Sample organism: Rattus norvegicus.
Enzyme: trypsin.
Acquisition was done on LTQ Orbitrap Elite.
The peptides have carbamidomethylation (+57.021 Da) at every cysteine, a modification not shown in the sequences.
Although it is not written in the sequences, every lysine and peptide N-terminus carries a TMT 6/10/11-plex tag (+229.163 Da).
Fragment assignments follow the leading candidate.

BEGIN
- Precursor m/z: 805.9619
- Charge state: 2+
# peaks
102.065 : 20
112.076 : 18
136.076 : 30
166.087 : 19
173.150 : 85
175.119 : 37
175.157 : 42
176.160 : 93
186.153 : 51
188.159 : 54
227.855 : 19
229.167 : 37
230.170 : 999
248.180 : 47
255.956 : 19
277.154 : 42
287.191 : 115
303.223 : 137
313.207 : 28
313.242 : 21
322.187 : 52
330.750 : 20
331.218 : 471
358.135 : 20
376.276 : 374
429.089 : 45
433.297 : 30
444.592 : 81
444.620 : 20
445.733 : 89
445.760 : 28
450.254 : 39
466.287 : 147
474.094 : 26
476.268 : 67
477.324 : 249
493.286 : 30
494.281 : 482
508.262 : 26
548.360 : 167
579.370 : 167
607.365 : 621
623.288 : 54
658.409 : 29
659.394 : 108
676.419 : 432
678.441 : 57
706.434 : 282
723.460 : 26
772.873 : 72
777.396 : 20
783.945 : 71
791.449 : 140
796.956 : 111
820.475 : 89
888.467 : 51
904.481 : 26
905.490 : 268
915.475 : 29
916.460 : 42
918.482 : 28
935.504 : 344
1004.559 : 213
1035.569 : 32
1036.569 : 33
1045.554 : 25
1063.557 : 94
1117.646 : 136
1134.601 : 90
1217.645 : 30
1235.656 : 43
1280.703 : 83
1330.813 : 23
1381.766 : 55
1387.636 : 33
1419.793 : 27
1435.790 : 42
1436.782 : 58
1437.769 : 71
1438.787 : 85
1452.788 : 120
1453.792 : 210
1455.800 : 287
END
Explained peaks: 376.276 is y1 | 477.324 is y2 | 548.360 is y3 | 676.419 is y4 | 791.449 is y5 | 905.490 is y6 | 1004.559 is y7 | 1117.646 is y8 | 1280.703 is y9 | 331.218 is b1 | 494.281 is b2 | 607.365 is b3 | 706.434 is b4 | 820.475 is b5 | 935.504 is b6 | 1063.557 is b7 | 1134.601 is b8 | 1235.656 is b9 | 658.409 is y4-H2O | 659.394 is y4-NH3 | 888.467 is y6-NH3 | 476.268 is b2-H2O | 918.482 is b6-NH3 | 1045.554 is b7-H2O | 1217.645 is b9-H2O | 303.223 is a1 | 466.287 is a2 | 579.370 is a3 | 678.441 is a4 | 1035.569 is a7 | 796.956 is p-H2O++ | 277.154 is int YL | 358.135 is int NDQ | 136.076 is Imm-Y | 230.170 is whole tag | 1036.569 is a7 isotope
Shortlist:
#1 TYLVNDQATK | confident
Mods: only the fixed ones
Formula: C66[13C]8H121N15[15N]2O22
Theoretical neutral mass: 1609.9081 Da
Intensity explained: 72%
Organism: Rattus norvegicus
Neutral mass: 1609.909 Da
Order not fixed by the main ion series: none